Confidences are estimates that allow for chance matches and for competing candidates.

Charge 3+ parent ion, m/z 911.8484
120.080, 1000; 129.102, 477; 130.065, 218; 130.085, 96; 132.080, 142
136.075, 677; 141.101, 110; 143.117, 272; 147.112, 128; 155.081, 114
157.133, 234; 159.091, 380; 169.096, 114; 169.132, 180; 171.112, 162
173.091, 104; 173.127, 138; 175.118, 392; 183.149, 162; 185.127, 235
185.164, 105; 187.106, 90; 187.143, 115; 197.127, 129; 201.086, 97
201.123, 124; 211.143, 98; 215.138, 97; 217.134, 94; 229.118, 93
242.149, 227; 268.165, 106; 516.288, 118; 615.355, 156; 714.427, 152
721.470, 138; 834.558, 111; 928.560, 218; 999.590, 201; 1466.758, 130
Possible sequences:
  AGRPLLIIAEDVDGEALATLVVNNIR at M+1	probable, 90%
PTMs: none | Chemical formula: C120H206N34O38 | Calculated mass: 2731.5232 Da | Cleavages seen: 8 of 25 | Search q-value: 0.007 | Measured neutral mass: 2732.523 Da (M+1 peak) | Order not fixed by the main ion series: A1-I7, A9-L17, T19-L20, N23-I25
Peak annotations: 175.118 = y1, 928.560 = y8, 999.590 = y9, 615.355 = y5, 714.427 = y6, 721.470 = b7, 516.288 = y4, 834.558 = b8

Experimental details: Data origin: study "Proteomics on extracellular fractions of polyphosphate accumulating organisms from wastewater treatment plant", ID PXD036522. Experimental condition: organism: polyphosphate accumulating organism enrichment (Ca. Accumulibacter, Dechloromonas); material: extracellular polymeric substances of enrichment biomass; treatment: 13C-acetate labelling; medium: mineral medium with acetate and yeast extract; setting: anaerobic-aerobic sequencing batch reactor, end of aerobic phase; extract: alkaline EPS extraction (0.1 M NaOH, 80 °C). The proteins had been digested by trypsin. Measured on Q Exactive (HCD).